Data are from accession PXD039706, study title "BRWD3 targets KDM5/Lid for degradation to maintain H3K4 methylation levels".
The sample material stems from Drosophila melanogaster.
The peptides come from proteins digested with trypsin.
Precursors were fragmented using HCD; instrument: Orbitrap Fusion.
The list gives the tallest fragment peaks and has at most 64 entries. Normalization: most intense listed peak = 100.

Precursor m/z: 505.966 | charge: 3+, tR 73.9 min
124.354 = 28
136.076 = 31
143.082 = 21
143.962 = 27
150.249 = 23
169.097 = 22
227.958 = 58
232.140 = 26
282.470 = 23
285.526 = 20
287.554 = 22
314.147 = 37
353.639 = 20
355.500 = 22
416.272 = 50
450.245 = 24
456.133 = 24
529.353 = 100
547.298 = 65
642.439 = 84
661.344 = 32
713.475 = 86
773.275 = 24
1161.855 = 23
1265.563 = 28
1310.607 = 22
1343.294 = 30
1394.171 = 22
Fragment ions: 232.140 (y2 +GR) | 450.245 (y4 +AF) | 547.298 (y5 +P) | 661.344 (y6 +N) | 416.272 (b2 +[TMT6plex]-VS) | 529.353 (b3 +I) | 642.439 (b4 +L) | 713.475 (b5 +A) | 143.082 (int(AA)) | 169.097 (int(PA))
Potential peptides:
1. [TMT6plex]-VSILAAANPAFGR - near certain, 99%
Cleavages seen: 8 of 12; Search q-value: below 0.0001; Protein: DNA replication licensing factor Mcm7 (Mcm7, Q9XYU0); Position in protein: 482-494; Species: Drosophila melanogaster; Order not shown by the fragments: V1-S2, A10-F11, G12-R13